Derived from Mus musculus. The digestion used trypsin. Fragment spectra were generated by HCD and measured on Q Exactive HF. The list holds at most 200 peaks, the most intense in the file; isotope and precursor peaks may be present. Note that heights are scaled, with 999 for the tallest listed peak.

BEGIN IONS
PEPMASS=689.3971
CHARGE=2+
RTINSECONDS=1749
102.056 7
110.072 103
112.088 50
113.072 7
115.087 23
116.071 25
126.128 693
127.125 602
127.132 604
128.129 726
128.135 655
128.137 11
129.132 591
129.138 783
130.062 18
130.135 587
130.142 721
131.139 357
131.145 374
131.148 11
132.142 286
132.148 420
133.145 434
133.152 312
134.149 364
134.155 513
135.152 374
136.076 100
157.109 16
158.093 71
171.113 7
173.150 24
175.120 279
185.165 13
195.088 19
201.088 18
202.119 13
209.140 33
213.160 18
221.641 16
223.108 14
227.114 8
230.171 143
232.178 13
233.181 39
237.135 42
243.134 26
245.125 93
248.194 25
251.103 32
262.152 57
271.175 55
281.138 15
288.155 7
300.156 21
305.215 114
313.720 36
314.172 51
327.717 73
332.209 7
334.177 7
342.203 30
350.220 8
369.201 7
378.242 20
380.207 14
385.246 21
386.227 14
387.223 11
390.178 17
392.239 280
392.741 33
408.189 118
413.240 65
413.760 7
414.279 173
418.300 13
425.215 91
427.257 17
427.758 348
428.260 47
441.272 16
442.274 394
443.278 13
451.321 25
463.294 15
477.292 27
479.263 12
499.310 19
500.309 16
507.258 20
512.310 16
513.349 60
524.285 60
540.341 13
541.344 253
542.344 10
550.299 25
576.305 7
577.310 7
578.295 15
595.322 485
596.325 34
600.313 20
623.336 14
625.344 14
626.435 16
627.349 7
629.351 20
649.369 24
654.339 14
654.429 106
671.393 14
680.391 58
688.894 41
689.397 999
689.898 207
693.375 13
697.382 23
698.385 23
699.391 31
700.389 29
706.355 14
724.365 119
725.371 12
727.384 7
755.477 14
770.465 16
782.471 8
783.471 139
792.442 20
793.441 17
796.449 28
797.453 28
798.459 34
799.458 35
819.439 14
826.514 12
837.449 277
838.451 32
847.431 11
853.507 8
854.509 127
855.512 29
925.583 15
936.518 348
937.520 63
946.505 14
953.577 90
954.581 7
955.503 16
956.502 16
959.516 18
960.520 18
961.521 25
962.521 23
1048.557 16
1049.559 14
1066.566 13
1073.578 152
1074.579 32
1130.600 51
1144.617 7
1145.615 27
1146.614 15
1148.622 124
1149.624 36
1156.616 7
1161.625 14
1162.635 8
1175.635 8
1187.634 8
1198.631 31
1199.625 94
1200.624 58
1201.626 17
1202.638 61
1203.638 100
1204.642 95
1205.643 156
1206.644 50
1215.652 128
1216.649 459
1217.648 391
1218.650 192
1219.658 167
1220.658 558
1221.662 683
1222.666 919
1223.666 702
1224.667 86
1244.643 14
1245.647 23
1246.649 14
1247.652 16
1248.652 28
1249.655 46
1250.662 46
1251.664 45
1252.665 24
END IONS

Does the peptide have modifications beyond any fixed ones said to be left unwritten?
Yes (a TMTpro tag on the N-terminus).

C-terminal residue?
Arginine (R)

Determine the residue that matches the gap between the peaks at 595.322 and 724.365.
The interval measures 129.043 and matches glutamate (E), residue mass 129.043.

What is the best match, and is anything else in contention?
[+304.2071]-HVIEAVYSR - 99%

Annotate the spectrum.
102.06 immonium E, 110.07 immonium H, 112.09 immonium R-NH3, 126.13 tag reporter, 127.13 tag reporter, 127.13 tag reporter, 128.13 tag reporter, 128.14 tag reporter, 128.14 tag reporter, 129.13 tag reporter, 129.14 tag reporter, 130.14 tag reporter, 130.14 tag reporter, 131.14 tag reporter, 131.15 tag reporter, 131.15 tag reporter, 132.14 tag reporter, 132.15 tag reporter, 133.15 tag reporter, 133.15 tag reporter, 134.15 tag reporter, 134.16 tag reporter, 135.15 tag reporter, 136.08 immonium Y, 157.11 y_1-H2O, 158.09 y_1-NH3, 171.11 AV internal, 175.12 y_1, 185.17 VI-CO internal, 201.09 EA internal, 213.16 VI internal, 223.11 YS-CO internal, 243.13 IE internal, 245.13 y_2-NH3, 251.10 YS internal, 262.15 y_2, 300.16 EAV internal, 305.22 intact tag, 314.17 IEA internal, 334.18 AVY internal, 342.20 VIE internal, 392.24 b_4^2, 392.74 b_4^2 iso1, 408.19 y_3-NH3, 413.24 VIEA internal, 414.28 a_1, 425.22 y_3, 427.76 b_5^2, 428.26 b_5^2 iso1, 442.27 b_1, 443.28 b_1 iso1, 477.29 b_6^2, 507.26 y_4-NH3, 513.35 a_2, 524.29 y_4, 541.34 b_2, 542.34 b_2 iso1, 577.31 y_5-H2O, 578.30 y_5-NH3, 595.32 y_5, 596.33 y_5 iso1, 626.44 a_3, 654.43 b_3, 680.39 precursor-H2O^2, 689.40 precursor^2, 689.90 precursor^2 iso1, 706.36 y_6-H2O, 724.37 y_6, 725.37 y_6 iso1, 755.48 a_4, 783.47 b_4, 819.44 y_7-H2O, 826.51 a_5, 837.45 y_7, 838.45 y_7 iso1, 854.51 b_5, 855.51 b_5 iso1, 925.58 a_6, 936.52 y_8, 937.52 y_8 iso1, 953.58 b_6, 954.58 b_6 iso1

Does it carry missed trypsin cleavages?
Missed sites: 0.